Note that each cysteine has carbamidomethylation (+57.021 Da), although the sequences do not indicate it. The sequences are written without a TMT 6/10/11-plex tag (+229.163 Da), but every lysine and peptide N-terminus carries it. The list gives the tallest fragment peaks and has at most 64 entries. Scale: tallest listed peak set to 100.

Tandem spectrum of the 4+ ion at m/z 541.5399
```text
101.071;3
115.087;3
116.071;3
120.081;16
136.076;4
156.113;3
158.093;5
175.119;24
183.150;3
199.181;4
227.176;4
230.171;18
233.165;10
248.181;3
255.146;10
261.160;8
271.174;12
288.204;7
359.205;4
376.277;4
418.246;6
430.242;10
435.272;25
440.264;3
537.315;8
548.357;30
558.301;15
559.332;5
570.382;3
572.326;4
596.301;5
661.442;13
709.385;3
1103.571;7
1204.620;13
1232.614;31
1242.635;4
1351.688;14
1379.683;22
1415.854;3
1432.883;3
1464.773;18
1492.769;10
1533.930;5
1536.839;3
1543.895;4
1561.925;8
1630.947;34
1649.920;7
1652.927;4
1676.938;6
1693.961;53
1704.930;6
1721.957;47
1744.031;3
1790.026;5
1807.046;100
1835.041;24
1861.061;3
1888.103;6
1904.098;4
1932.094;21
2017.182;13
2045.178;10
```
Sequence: TLDSWRDEFLIQASPR, 99%
Mods: only the fixed ones
Explained intensity: 29%
Bond coverage: 9 of 15
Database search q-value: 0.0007
Organism: Homo sapiens
Neutral mass: 2162.130 Da
Stretches of unproven order: T1-D3, S4-D7, S14-P15
Ions assigned: 101.071 Imm-Q | 120.081 Imm-F | 158.093 y1-NH3 | 175.119 y1 | 230.171 cleaved tag | 255.146 y2-NH3 | 359.205 y3 | 430.242 y4 | 558.301 y5 | 559.332 b3 | 1103.571 b7 | 1204.620 a8 | 1232.614 b8 | 1351.688 a9 | 1379.683 b9 | 1464.773 a10 | 1492.769 b10

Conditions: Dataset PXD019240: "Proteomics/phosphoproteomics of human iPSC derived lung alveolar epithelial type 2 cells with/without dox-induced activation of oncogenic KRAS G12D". The analysed material came from Homo sapiens. Conditions of this sample: strain: iPSC line with NKX2-1 GFP and SFTPC tdTomato reporters; material: iPSC-derived alveolar epithelial type 2 cells; genotype: doxycycline-inducible KRAS G12D in AAVS1; extract: whole proteome; tmt mix: doxycycline vs vehicle. Enzymatic digestion was performed using trypsin. The data come from Q Exactive HF-X. Fragment m/z values are singly charged equivalents where a charge could be assigned, and as recorded otherwise.